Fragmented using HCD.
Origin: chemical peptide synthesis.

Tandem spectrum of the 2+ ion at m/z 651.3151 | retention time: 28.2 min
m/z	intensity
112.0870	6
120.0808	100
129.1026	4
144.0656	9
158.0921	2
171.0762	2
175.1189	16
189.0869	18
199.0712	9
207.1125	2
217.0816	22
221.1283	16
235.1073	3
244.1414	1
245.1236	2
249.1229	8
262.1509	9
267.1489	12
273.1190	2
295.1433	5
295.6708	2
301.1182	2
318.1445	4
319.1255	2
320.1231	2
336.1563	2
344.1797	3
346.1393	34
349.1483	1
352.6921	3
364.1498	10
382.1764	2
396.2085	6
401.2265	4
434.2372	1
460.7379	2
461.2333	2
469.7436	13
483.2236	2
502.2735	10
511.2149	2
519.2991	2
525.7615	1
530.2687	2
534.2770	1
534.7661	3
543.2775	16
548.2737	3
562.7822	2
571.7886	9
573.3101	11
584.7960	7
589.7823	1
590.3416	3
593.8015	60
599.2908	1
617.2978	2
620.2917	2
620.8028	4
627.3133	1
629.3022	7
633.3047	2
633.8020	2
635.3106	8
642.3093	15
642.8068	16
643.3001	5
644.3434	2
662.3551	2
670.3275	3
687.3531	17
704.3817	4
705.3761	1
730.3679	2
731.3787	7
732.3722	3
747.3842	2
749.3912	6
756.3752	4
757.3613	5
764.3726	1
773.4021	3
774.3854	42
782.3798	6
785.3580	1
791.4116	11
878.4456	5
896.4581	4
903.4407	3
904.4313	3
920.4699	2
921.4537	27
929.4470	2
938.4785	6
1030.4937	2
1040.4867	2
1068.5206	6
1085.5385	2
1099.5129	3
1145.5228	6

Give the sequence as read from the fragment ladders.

Precursor m/z 651.3151, charge 2+, neutral mass 1300.616 Da.

Beginning at water plus a proton (19.018), read the y ions from the C-terminus:
y1 175.1189: +156.1011 = R
y2 262.1509: +87.0320 = S
y4 519.2991: +257.1482 = maybe E + K, or R + T; order not shown
y5 590.3416: +71.0425 = A
y6 704.3817: +114.0401 = N
y7 791.4116: +87.0299 = S
y8 938.4785: +147.0669 = F
y9 1085.5385: +147.0600 = F
Between the last y ion and the whole peptide (MH+): 216.08 = maybe D + T, or E + S; order not shown

b series, N-terminal residue first, counted from a proton (1.007):
b2 217.0816: +216.0743 = maybe D + T, or E + S; order not shown
b3 364.1498: +147.0682 = F
b4 511.2149: +147.0651 = F
b? 1040.4867: +529.2718 = a gap that this step does not resolve
Taking water and the last b ion from MH+ leaves 243.13 = maybe D + K, or R + S; order not shown

These singly charged ions give only part of the sequence: [216.0743 Da]FFSNA[257.1482 Da]SR.

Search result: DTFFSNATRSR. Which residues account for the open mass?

216.0743: DT, 216.075 by calculation
257.1482: TR, 257.149 by calculation
The whole peptide comes to 1300.616 Da, against 1300.616 measured.

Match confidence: firm
Annotation: 175.12 -> y1, 262.15 -> y2, 519.30 -> y4, 590.34 -> y5, 295.67 -> y5 2+, 704.38 -> y6, 352.69 -> y6 2+, 791.41 -> y7, 396.21 -> y7 2+, 938.48 -> y8, 469.74 -> y8 2+, 1085.54 -> y9, 543.28 -> y9 2+, 593.80 -> y10 2+, 217.08 -> b2, 364.15 -> b3, 511.21 -> b4, 1040.49 -> b9, 158.09 -> y1-NH3, 244.14 -> y2-H2O, 245.12 -> y2-NH3, 401.23 -> y3-NH3, 502.27 -> y4-NH3, 573.31 -> y5-NH3, 687.35 -> y6-NH3, 344.18 -> y6-NH3 2+, 773.40 -> y7-H2O, 774.39 -> y7-NH3, 920.47 -> y8-H2O, 921.45 -> y8-NH3, 460.74 -> y8-H2O 2+, 461.23 -> y8-NH3 2+, 1068.52 -> y9-NH3, 534.28 -> y9-H2O 2+, 534.77 -> y9-NH3 2+, 584.80 -> y10-H2O 2+, 199.07 -> b2-H2O, 346.14 -> b3-H2O, 189.09 -> a2, 336.16 -> a3, 483.22 -> a4, 642.31 -> parent-H2O 2+, 642.81 -> parent-NH3 2+, 207.11 -> internal-FS-CO, 221.13 -> internal-TF-CO, 235.11 -> internal-FS, 249.12 -> internal-TF, 267.15 -> internal-FF-CO, 273.12 -> internal-SNA, 295.14 -> internal-FF, 349.15 -> internal-FSN, 382.18 -> internal-FFS, 112.09 -> Imm-R-NH3, 120.08 -> Imm-F